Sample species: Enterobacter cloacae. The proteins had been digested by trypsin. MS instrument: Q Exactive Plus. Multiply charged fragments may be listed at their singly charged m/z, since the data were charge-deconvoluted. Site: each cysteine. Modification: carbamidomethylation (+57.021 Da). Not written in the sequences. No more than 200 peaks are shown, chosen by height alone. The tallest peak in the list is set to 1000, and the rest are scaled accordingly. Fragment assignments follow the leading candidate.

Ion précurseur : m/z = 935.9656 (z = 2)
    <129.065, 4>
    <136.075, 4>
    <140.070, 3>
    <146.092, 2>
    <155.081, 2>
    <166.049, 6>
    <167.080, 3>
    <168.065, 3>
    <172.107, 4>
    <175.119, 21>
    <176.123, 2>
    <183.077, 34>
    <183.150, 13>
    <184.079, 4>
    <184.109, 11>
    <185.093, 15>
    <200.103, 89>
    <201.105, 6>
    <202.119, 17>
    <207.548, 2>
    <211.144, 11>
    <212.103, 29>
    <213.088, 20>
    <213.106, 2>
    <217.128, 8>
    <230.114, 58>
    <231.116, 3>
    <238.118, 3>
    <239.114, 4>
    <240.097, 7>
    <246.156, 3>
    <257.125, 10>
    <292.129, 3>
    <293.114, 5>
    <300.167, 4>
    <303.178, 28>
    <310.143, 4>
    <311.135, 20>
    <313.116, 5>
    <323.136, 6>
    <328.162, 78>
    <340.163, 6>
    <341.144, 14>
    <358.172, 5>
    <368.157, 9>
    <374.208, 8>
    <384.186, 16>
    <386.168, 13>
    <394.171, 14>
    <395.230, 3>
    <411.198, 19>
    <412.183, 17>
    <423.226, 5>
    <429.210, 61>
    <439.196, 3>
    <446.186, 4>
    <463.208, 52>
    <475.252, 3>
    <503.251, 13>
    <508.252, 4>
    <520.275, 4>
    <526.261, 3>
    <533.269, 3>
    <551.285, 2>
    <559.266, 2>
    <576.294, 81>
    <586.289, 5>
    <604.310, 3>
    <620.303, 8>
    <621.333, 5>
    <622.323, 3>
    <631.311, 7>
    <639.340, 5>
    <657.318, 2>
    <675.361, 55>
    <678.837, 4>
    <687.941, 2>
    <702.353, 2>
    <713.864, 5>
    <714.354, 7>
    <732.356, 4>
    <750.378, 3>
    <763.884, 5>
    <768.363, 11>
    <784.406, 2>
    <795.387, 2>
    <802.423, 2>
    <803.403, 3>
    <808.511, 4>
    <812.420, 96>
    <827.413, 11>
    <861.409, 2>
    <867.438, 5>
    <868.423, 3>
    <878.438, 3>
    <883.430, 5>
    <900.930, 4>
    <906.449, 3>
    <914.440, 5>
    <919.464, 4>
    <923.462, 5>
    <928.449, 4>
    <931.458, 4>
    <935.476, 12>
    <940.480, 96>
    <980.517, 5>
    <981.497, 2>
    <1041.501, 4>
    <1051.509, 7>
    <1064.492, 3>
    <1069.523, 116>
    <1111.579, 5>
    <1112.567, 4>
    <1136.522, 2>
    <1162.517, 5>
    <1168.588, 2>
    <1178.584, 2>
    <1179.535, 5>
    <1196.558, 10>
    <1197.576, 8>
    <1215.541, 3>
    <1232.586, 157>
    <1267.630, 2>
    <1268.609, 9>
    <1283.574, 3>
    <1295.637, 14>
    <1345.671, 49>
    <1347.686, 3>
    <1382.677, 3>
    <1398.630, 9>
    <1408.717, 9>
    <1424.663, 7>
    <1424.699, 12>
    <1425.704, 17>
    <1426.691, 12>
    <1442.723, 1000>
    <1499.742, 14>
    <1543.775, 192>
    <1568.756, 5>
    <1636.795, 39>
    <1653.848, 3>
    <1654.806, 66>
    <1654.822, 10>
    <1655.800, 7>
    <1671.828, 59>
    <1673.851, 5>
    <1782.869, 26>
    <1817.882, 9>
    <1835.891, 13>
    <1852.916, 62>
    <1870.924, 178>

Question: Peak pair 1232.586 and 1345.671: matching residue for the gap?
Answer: The residue mass of leucine or isoleucine (L/I) is 113.084, which matches the gap of 113.085.

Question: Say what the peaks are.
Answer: int GA at 129.065; immonium Y at 136.075; a2 at 172.107; y1 at 175.119; y1 iso1 at 176.123; b2-NH3 at 183.077; int PL-CO at 183.150; b2-NH3 iso1 at 184.079; b2 at 200.103; b2 iso1 at 201.105; int QT-CO at 202.119; int PL at 211.144; int QT-H2O at 212.103; int QT-H2O iso1 at 213.106; int QT at 230.114; int QT iso1 at 231.116; y2 at 246.156; int QQ at 257.125; int YE at 293.114; a3 at 300.167; y3 at 303.178; b3-NH3 at 311.135; b3 at 328.162; int QQT-H2O at 340.163; int QQT at 358.172; int PLY at 374.208; b4-H2O at 411.198; b4-NH3 at 412.183; b4 at 429.210; y4-NH3 at 446.186; y4 at 463.208; int TPLY at 475.252; int PLYE at 503.251; b5-H2O at 508.252; b5 at 526.261; y5-NH3 at 559.266; y5 at 576.294; b6-H2O at 621.333; b6-NH3 at 622.323; int PLYEQ at 631.311; b6 at 639.340; y6 at 675.361; int PLYEQH at 768.363; b7-H2O at 784.406; y7-NH3 at 795.387; y7 at 812.420; y14-H2O^2 at 827.413; b8 at 931.458; y8 at 940.480; b9-H2O at 1041.501; y9-H2O at 1051.509; y9 at 1069.523; b10-NH3 at 1179.535; y10 at 1232.586; a11 at 1267.630; b11 at 1295.637; y11 at 1345.671; b12 at 1408.717; y12-NH3 at 1425.704; y12-NH3 iso1 at 1426.691; y12 at 1442.723; y13 at 1543.775; b13 at 1568.756; y14-NH3 at 1654.806; y14-NH3 iso1 at 1655.800; y14 at 1671.828; y15-NH3 at 1782.869; parent at 1870.924

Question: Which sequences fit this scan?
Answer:
* AQQTPLYEQHVLCGAR: almost certain, 99%